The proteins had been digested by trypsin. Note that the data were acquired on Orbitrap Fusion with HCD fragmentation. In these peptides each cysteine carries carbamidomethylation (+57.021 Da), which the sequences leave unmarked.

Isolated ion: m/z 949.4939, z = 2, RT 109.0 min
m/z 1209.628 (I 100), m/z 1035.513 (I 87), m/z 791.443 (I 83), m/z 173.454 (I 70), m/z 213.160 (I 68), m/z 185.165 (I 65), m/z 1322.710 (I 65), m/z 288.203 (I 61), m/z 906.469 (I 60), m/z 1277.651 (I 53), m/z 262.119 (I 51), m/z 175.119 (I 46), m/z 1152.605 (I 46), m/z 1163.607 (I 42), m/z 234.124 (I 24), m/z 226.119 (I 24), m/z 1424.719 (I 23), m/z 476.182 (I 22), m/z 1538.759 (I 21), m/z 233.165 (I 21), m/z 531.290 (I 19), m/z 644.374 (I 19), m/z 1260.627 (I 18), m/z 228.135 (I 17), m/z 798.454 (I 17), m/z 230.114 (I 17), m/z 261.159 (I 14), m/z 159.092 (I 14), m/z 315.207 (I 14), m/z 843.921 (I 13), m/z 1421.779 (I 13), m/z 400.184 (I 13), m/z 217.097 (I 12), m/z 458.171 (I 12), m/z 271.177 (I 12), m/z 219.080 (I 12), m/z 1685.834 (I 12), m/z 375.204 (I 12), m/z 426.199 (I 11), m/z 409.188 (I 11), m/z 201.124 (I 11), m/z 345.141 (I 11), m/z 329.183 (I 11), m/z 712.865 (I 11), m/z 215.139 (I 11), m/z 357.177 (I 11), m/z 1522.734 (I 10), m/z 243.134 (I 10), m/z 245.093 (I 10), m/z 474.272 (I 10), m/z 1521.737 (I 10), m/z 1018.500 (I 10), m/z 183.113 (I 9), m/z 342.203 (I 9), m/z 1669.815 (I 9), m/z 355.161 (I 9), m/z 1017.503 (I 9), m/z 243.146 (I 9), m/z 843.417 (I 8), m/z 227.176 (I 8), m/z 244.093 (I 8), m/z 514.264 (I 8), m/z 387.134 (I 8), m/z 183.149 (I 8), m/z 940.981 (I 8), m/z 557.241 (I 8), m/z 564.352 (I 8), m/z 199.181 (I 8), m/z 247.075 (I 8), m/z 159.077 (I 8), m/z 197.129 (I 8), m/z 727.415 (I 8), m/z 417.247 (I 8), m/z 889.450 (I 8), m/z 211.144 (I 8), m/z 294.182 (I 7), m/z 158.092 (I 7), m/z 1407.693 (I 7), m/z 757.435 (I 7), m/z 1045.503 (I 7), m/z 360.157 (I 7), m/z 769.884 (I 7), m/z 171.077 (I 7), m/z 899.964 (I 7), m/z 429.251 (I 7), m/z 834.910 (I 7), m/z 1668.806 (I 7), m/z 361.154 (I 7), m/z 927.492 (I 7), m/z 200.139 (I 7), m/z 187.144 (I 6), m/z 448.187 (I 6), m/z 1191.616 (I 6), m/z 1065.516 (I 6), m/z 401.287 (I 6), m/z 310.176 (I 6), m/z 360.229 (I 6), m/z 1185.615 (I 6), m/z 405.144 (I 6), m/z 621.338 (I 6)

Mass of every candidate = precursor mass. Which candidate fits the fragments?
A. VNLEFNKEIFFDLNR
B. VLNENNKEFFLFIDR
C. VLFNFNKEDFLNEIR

Option C. Ion types: b and y; matched: 2 for A, 5 for B and 21 for C.

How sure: 99%
Interpreted peaks: 175.119 (y1), 288.203 (y2), 417.247 (y3), 531.290 (y4), 644.374 (y5), 791.443 (y6), 906.469 (y7), 1035.513 (y8), 1163.607 (y9), 1277.651 (y10), 1424.719 (y11), 712.865 (y11^2), 1538.759 (y12), 769.884 (y12^2), 1685.834 (y13), 843.417 (y13^2), 899.964 (y14^2), 213.160 (b2), 360.229 (b3), 474.272 (b4), 621.338 (b5), 158.092 (y1-NH3), 271.177 (y2-NH3), 514.264 (y4-NH3), 889.450 (y7-NH3), 1017.503 (y8-H2O), 1260.627 (y10-NH3), 1407.693 (y11-NH3), 1521.737 (y12-NH3), 1668.806 (y13-NH3), 834.910 (y13-NH3^2), 185.165 (a2), 940.981 (p-NH3^2), 200.139 (internal-LN-CO), 215.139 (internal-EI-CO), 228.135 (internal-LN), 233.165 (internal-LF-CO), 234.124 (internal-FN-CO), 243.134 (internal-EI), 243.146 (internal-NK), 244.093 (internal-NE), 261.159 (internal-LF), 262.119 (internal-FN), 357.177 (internal-LNE), 375.204 (internal-LFN), 409.188 (internal-FNF), 843.921 (y13^2 isotope), 1018.500 (y8-H2O isotope), 1522.734 (y12-NH3 isotope), 1669.815 (y13-NH3 isotope)